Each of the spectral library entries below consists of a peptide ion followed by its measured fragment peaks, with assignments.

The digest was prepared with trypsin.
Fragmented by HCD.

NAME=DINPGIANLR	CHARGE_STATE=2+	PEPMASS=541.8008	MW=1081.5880
m/z | Relative | assignment
:--- | :--- | :---
120.081 | 17 | 
129.102 | 17 | 
130.086 | 5 | 
136.076 | 9 | 
141.102 | 4 | 
143.118 | 4 | int GI-CO
145.060 | 5 | 
147.113 | 9 | 
155.081 | 4 | int PG
159.113 | 4 | 
167.081 | 5 | 
169.097 | 4 | 
169.133 | 6 | 
171.112 | 3 | int GI
173.128 | 5 | 
175.119 | 9 | y1
183.113 | 5 | 
186.124 | 4 | 
187.144 | 5 | 
197.129 | 16 | 
199.107 | 4 | 
201.123 | 90 | a2
204.134 | 9 | 
212.103 | 7 | int NP
214.118 | 3 | 
215.138 | 5 | 
226.117 | 4 | 
227.101 | 6 | 
227.175 | 5 | 
229.118 | 27 | b2
233.166 | 3 | 
244.166 | 7 | 
256.130 | 4 | 
310.114 | 5 | 
310.212 | 22 | 
343.162 | 7 | b3
370.724 | 38 | y7++
375.718 | 3 | 
390.197 | 10 | 
395.302 | 4 | 
402.247 | 6 | y3
410.719 | 16 | 
418.738 | 4 | 
423.296 | 5 | 
427.737 | 12 | 
473.283 | 23 | y4
515.281 | 6 | 
519.242 | 8 | 
586.367 | 10 | y5
604.788 | 7 | 
628.367 | 4 | 
632.325 | 4 | 
633.297 | 3 | 
643.390 | 24 | y6
688.333 | 3 | 
690.316 | 4 | 
690.812 | 6 | 
740.443 | 100 | y7
761.363 | 4 | 
854.482 | 29 | y8
865.454 | 6 | 
908.440 | 8 | 
978.529 | 5 | 
1071.499 | 8 | 
Certainty: almost certain, 99%

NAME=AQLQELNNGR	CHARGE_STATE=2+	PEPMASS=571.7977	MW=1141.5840
m/z | Relative | assignment
:--- | :--- | :---
120.081 | 4 | 
127.195 | 2 | 
129.102 | 3 | 
131.118 | 3 | 
147.112 | 2 | 
159.076 | 2 | 
166.049 | 3 | 
172.108 | 2 | a2
175.119 | 6 | y1
183.076 | 31 | b2-NH3
197.128 | 3 | 
198.183 | 8 | 
200.102 | 98 | b2
201.126 | 2 | 
203.102 | 3 | 
225.123 | 3 | 
229.092 | 3 | int NN
232.139 | 3 | y2
242.149 | 12 | int QL
303.431 | 5 | 
313.187 | 14 | b3
330.212 | 3 | 
346.182 | 6 | y3
371.192 | 3 | int LQE
385.252 | 3 | 
406.703 | 8 | y7-H2O++
407.198 | 3 | y7-NH3++
441.250 | 2 | b4
455.229 | 2 | 
460.225 | 19 | y4
527.269 | 3 | y9-H2O++
554.278 | 4 | 
684.342 | 3 | y6-H2O
702.351 | 64 | y6
703.344 | 7 | 
778.362 | 3 | 
795.368 | 2 | 
812.398 | 3 | y7-H2O
813.384 | 18 | y7-NH3
830.410 | 70 | y7
913.508 | 2 | 
926.450 | 3 | 
943.494 | 100 | y8
1054.516 | 7 | y9-NH3
Certainty: almost certain, 99%

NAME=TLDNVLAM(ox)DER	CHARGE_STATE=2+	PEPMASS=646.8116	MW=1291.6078
m/z | Relative | assignment
:--- | :--- | :---
126.943 | 9 | 
129.102 | 13 | 
136.076 | 11 | 
143.118 | 9 | 
147.113 | 4 | 
157.134 | 10 | int LA-CO
169.097 | 4 | 
171.076 | 4 | 
173.128 | 4 | 
175.119 | 10 | y1
185.128 | 5 | int LA
187.071 | 4 | 
187.144 | 100 | a2
201.087 | 44 | 
201.123 | 9 | int LD-CO
215.139 | 30 | b2
219.097 | 4 | 
227.102 | 5 | 
228.133 | 5 | 
229.118 | 12 | int LD
230.077 | 19 | int DN
257.124 | 9 | 
303.379 | 13 | 
304.161 | 27 | y2
307.143 | 10 | 
315.129 | 5 | 
329.145 | 4 | int DNV
330.165 | 9 | b3
378.180 | 4 | 
399.187 | 4 | 
403.163 | 5 | 
409.172 | 4 | 
419.187 | 4 | y3
426.197 | 4 | b4-H2O
444.207 | 5 | b4
479.227 | 5 | 
498.254 | 9 | 
515.280 | 4 | a5
543.274 | 11 | b5
545.233 | 5 | 
554.776 | 14 | 
562.261 | 4 | 
566.222 | 5 | y4
573.260 | 19 | y5-CH4SO
587.263 | 4 | 
637.261 | 26 | y5
656.281 | 4 | 
682.258 | 4 | 
686.345 | 37 | y6-CH4SO
750.345 | 61 | y6
755.359 | 9 | 
771.434 | 10 | 
835.434 | 11 | 
849.413 | 5 | y7
880.382 | 4 | 
882.454 | 4 | 
899.456 | 8 | y8-CH4SO
937.399 | 31 | 
953.388 | 5 | 
963.450 | 9 | y8
1014.491 | 29 | 
1061.464 | 4 | y9-NH3
1078.484 | 29 | y9
1108.532 | 4 | 
Certainty: almost certain, 99%

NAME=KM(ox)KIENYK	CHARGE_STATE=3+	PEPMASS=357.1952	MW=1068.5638
m/z | Relative | assignment
:--- | :--- | :---
120.081 | 24 | 
126.922 | 2 | 
129.102 | 100 | y1-H2O
129.113 | 4 | 
130.086 | 16 | y1-NH3
136.076 | 23 | immonium Y
147.113 | 17 | y1
161.995 | 2 | 
175.119 | 10 | 
195.114 | 3 | 
204.653 | 3 | 
212.139 | 8 | b2-CH4SO
218.643 | 2 | 
224.993 | 2 | 
226.120 | 2 | 
236.651 | 9 | 
241.645 | 2 | 
242.185 | 2 | 
245.164 | 2 | 
250.119 | 3 | 
259.112 | 3 | b2-NH3
269.655 | 2 | 
275.207 | 2 | 
276.137 | 4 | b2
310.175 | 9 | y2
316.700 | 2 | 
321.180 | 3 | 
324.182 | 2 | 
324.510 | 7 | 
325.225 | 3 | 
330.187 | 51 | 
335.865 | 2 | 
350.867 | 3 | 
351.519 | 33 | precursor-NH3+++
354.513 | 3 | 
359.027 | 3 | 
372.691 | 3 | 
389.215 | 2 | y6-NH3++
397.724 | 11 | y6++
407.726 | 7 | 
421.724 | 4 | 
424.221 | 12 | y3
426.238 | 2 | 
430.727 | 8 | 
431.222 | 2 | 
439.243 | 23 | y7-CH4SO++
439.738 | 12 | 
448.238 | 3 | 
453.726 | 2 | b7-NH3++
456.890 | 4 | 
462.733 | 4 | y7-NH3++
471.243 | 9 | y7++
471.327 | 15 | 
471.755 | 2 | 
472.337 | 2 | 
531.272 | 2 | 
535.247 | 7 | y4-H2O
553.261 | 10 | y4
666.344 | 16 | y5
Certainty: almost certain, 99%

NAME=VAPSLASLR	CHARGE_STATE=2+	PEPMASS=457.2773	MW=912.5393
m/z | Relative | assignment
:--- | :--- | :---
120.081 | 18 | 
126.938 | 2 | 
126.949 | 3 | 
129.103 | 13 | 
130.086 | 5 | 
136.076 | 14 | 
141.102 | 2 | int AP-CO
143.118 | 34 | a2
145.097 | 1 | 
147.113 | 12 | 
157.097 | 16 | int PS-CO
166.086 | 2 | 
167.082 | 5 | int PS-H2O
169.098 | 2 | int AP
171.113 | 20 | b2
173.129 | 3 | int SL-CO
175.118 | 9 | y1
183.112 | 2 | int SL-H2O
185.092 | 30 | int PS
185.165 | 2 | 
187.107 | 2 | 
187.144 | 7 | 
198.508 | 3 | 
199.107 | 5 | 
199.180 | 30 | 
201.123 | 6 | int SL
215.139 | 3 | 
227.102 | 8 | 
227.175 | 8 | 
229.155 | 3 | 
249.122 | 2 | 
251.103 | 2 | 
261.156 | 2 | 
272.172 | 2 | 
280.165 | 7 | int PSL-H2O
283.144 | 5 | 
288.201 | 3 | y2
298.175 | 5 | int PSL
303.176 | 2 | 
310.175 | 2 | 
344.187 | 41 | 
348.187 | 8 | 
363.219 | 2 | y7-H2O++
369.214 | 3 | int APSL
372.224 | 100 | y7++
375.233 | 11 | y3
396.219 | 2 | 
399.185 | 2 | 
400.192 | 3 | 
446.272 | 35 | y4
461.272 | 14 | 
559.357 | 46 | y5
588.335 | 2 | 
590.313 | 7 | 
628.377 | 3 | y6-H2O
646.266 | 3 | 
646.387 | 87 | y6
656.372 | 8 | 
687.368 | 39 | 
700.392 | 2 | 
726.416 | 3 | y7-NH3
742.437 | 2 | 
743.440 | 67 | y7
814.476 | 7 | y8
Certainty: almost certain, 99%